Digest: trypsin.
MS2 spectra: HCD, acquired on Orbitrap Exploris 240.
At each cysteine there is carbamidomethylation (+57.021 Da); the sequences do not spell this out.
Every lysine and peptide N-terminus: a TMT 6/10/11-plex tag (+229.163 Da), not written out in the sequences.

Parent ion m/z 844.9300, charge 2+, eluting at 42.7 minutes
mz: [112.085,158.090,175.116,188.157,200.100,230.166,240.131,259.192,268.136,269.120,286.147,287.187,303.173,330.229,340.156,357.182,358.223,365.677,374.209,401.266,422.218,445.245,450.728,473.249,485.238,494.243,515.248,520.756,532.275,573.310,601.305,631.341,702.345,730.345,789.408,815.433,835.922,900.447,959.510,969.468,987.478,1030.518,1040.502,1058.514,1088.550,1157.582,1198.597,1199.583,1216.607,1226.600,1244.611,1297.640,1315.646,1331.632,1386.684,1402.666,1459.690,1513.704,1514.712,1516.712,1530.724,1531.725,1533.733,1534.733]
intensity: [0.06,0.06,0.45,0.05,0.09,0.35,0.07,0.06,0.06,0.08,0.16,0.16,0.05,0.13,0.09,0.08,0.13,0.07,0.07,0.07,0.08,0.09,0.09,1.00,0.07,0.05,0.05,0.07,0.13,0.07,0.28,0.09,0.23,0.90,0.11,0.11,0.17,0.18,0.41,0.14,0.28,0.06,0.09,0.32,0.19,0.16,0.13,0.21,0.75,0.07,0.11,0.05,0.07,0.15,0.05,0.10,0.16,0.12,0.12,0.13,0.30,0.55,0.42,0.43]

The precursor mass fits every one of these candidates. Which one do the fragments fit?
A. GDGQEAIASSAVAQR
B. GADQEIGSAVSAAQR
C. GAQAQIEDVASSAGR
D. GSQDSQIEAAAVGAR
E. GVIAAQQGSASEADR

Select B (GADQEIGSAVSAAQR).

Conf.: very high, 99%
Fragment matches: 175.116 (y1 +R), 303.173 (y2 +Q), 374.209 (y3 +A), 445.245 (y4 +A), 532.275 (y5 +S), 631.341 (y6 +V), 789.408 (y8 +SA), 959.510 (y10 +IG), 1088.550 (y11 +E), 1216.607 (y12 +Q), 1331.632 (y13 +D), 1402.666 (y14 +A), 287.187 (b1 +G), 358.223 (b2 +A), 473.249 (b3 +D), 601.305 (b4 +Q), 730.345 (b5 +E), 900.447 (b7 +IG), 987.478 (b8 +S), 1058.514 (b9 +A), 1157.582 (b10 +V), 1244.611 (b11 +S), 1315.646 (b12 +A), 1386.684 (b13 +A), 158.090 (y1-NH3), 286.147 (y2-NH3), 357.182 (y3-NH3), 515.248 (y5-NH3), 1198.597 (y12-H2O), 1199.583 (y12-NH3), 969.468 (b8-H2O), 1040.502 (b9-H2O), 1226.600 (b11-H2O), 1297.640 (b12-H2O), 259.192 (a1), 330.229 (a2), 573.310 (a4), 702.345 (a5), 1030.518 (a9), 835.922 (precursor-H2O++), 200.100 (int(AQ)), 112.085 (imm(R-NH3)), 230.166 (tag ion)